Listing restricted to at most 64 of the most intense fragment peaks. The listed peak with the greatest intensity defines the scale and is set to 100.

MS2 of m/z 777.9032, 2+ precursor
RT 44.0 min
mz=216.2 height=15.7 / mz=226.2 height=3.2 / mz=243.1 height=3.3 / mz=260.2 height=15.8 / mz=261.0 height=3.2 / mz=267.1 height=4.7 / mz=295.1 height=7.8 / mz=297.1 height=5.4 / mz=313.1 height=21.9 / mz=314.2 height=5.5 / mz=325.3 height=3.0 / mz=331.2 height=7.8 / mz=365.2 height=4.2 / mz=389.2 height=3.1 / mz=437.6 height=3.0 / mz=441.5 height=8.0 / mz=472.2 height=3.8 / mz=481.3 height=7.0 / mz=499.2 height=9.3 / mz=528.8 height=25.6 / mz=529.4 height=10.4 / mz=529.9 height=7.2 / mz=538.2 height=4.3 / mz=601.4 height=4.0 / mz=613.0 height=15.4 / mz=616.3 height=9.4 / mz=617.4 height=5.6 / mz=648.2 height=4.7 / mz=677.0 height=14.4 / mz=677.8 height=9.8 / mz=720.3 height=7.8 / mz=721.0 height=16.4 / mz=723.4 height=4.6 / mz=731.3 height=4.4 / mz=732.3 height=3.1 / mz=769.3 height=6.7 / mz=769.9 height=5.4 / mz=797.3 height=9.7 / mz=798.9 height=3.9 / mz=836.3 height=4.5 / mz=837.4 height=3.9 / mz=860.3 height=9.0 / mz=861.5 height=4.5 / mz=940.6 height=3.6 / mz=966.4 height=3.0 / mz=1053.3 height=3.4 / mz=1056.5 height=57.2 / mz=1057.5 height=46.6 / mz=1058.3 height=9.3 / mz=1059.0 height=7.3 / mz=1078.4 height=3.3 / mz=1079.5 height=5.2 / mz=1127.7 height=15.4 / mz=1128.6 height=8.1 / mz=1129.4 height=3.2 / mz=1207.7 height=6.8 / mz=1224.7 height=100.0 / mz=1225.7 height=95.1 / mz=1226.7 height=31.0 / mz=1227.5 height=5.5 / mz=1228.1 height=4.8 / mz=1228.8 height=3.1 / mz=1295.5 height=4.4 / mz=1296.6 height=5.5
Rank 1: DSKPAPVEDNLELK
ID confidence: 0.99
Modified residues: none
Monoisotopic mass: 1553.7937 Da
What each peak is:
243.1: y2-NH3
260.2: y2
313.1: b3-H2O
331.2: b3
389.2: y3
481.3: b5-H2O
499.2: b5
528.8: y9(2+)
613.0: y11(2+)
616.3: y5
677.0: y12(2+)
731.3: y6
860.3: y7
861.5: y7 iso1
1053.3: b10
1056.5: y9
1057.5: y9 iso1
1127.7: y10
1128.6: y10 iso1
1207.7: y11-NH3
1224.7: y11
1225.7: y11 iso1
1295.5: b12

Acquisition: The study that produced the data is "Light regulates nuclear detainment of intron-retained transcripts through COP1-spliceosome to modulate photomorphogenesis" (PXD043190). The sample under study is from Arabidopsis thaliana. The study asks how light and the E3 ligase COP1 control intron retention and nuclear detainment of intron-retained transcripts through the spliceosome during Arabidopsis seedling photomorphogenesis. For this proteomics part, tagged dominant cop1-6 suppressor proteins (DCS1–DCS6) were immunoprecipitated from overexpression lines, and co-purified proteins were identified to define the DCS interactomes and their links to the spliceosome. For digestion, trypsin was used. MS/MS on Orbitrap Fusion, fragmentation by HCD. MS2 resolution: low (0.5 m/z tolerance).